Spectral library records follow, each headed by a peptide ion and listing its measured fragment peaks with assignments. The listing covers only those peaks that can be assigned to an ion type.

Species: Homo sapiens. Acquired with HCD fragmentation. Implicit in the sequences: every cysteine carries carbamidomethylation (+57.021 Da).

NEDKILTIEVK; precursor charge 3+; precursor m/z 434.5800
[
1. 102.055;28% "immonium E"
2. 129.102;100% "y1-H2O"
3. 130.086;19% "y1-NH3"
4. 147.113;50% "y1"
5. 187.144;19% "internal-LT-CO"
6. 197.128;31% "internal-LT-H2O"
7. 215.139;17% "internal-LT"
8. 216.098;18% "a2"
9. 243.133;9% "internal-IE"
10. 244.093;12% "b2"
11. 244.129;11% "internal-DK"
12. 244.658;8% "y4++"
13. 246.181;48% "y2"
14. 295.182;11% "y5++"
15. 344.181;15% "internal-TIE"
16. 357.213;33% "y3-H2O"
17. 375.224;29% "y3"
18. 470.187;12% "b4-NH3"
19. 487.214;9% "b4"
20. 488.308;49% "y4"
21. 529.826;11% "y9++"
22. 583.272;10% "b5-NH3"
23. 585.344;13% "y10-H2O++"
24. 589.356;94% "y5"
25. 600.297;23% "b5"
26. 702.439;34% "y6"
27. 815.525;15% "y7"
]
Match probability: 90%

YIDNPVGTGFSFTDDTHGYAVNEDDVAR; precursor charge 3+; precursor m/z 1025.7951
[
1. 110.072;19% "immonium H"
2. 120.081;21% "immonium F"
3. 136.076;100% "immonium Y"
4. 169.134;33% "internal-PV-CO"
5. 175.120;34% "y1"
6. 197.128;14% "internal-PV"
7. 212.104;5% "internal-NP"
8. 230.077;18% "internal-DN"
9. 246.156;7% "y2"
10. 249.160;96% "a2"
11. 254.149;8% "internal-PVG"
12. 277.155;30% "b2"
13. 311.171;6% "internal-NPV"
14. 327.129;9% "internal-DNP"
15. 343.163;7% "internal-IDN"
16. 345.225;38% "y3"
17. 392.182;19% "b3"
18. 460.252;33% "y4"
19. 489.194;12% "b4-NH3"
20. 506.223;11% "b4"
21. 575.281;17% "y5"
22. 586.251;11% "b5-NH3"
23. 673.308;9% "y12++"
24. 685.319;6% "b6-NH3"
25. 704.318;8% "y6"
26. 723.833;5% "y13++"
27. 818.363;34% "y7"
28. 889.380;8% "y16++"
29. 917.435;25% "b9"
30. 988.471;36% "y9"
31. 1006.436;10% "y18++"
32. 1108.485;10% "y20++"
33. 1151.536;21% "b11"
34. 1178.510;7% "y22-H2O++"
35. 1187.515;15% "y22++"
36. 1208.556;62% "y11"
37. 1345.614;22% "y12"
38. 1446.662;14% "y13"
39. 1561.679;8% "y14"
40. 1777.758;6% "y16"
41. 1778.762;7% "y16 iso1"
]
Match probability: 99%

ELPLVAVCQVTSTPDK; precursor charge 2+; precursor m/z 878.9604
[
1. 183.149;71% "internal-LP-CO"
2. 211.145;84% "internal-LP"
3. 215.140;49% "a2"
4. 243.134;24% "b2"
5. 310.213;46% "internal-PLV"
6. 322.178;10% "b3-H2O"
7. 340.186;21% "b3"
8. 359.194;40% "y3"
9. 381.247;39% "internal-PLVA"
10. 388.165;9% "internal-VCQ"
11. 435.261;18% "b4-H2O"
12. 453.269;9% "b4"
13. 460.241;16% "y4"
14. 480.318;11% "internal-PLVAV"
15. 534.329;10% "b5-H2O"
16. 547.272;10% "y5"
17. 552.337;10% "b5"
18. 648.314;26% "y6"
19. 722.446;7% "b7"
20. 747.385;8% "y7"
21. 757.893;54% "y14++"
22. 1035.478;72% "y9"
23. 1134.547;60% "y10"
24. 1205.581;100% "y11"
25. 1304.656;47% "y12"
26. 1417.725;17% "y13"
27. 1514.783;18% "y14"
]
Match probability: 99%

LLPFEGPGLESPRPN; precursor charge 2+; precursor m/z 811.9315
[
1. 120.081;10% "immonium F"
2. 199.180;32% "a2"
3. 217.133;41% "internal-PF-CO"
4. 227.175;40% "b2"
5. 230.114;4% "y2"
6. 245.128;39% "internal-PF"
7. 374.170;28% "internal-PFE"
8. 431.191;12% "internal-PFEG"
9. 483.270;10% "y4"
10. 483.752;4% "y9++"
11. 487.253;8% "internal-LPFE"
12. 570.297;19% "y5"
13. 689.843;4% "y13-H2O++"
14. 690.328;12% "y13-NH3++"
15. 698.845;87% "y13++"
16. 699.345;100% "y6"
17. 755.387;4% "y14++"
18. 948.490;7% "y9-H2O"
19. 966.501;28% "y9"
20. 1006.499;8% "y10-NH3"
21. 1023.521;54% "y10"
22. 1134.563;7% "y11-H2O"
23. 1152.562;30% "y11"
24. 1299.634;8% "y12"
25. 1396.687;17% "y13"
]
Match probability: 99%

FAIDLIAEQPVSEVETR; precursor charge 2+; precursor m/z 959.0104
[
1. 120.082;4% "immonium F"
2. 175.120;6% "y1"
3. 191.119;8% "a2"
4. 219.114;9% "b2"
5. 276.168;10% "y2"
6. 342.204;7% "internal-IDL"
7. 413.241;9% "internal-AIDL"
8. 447.226;43% "b4"
9. 532.315;11% "a5"
10. 560.313;41% "b5"
11. 673.401;10% "b6"
12. 720.349;8% "y6"
13. 916.482;100% "y8"
14. 1044.542;30% "y9"
15. 1173.592;52% "y10"
16. 1244.626;97% "y11"
17. 1357.709;35% "y12"
]
Match probability: 99%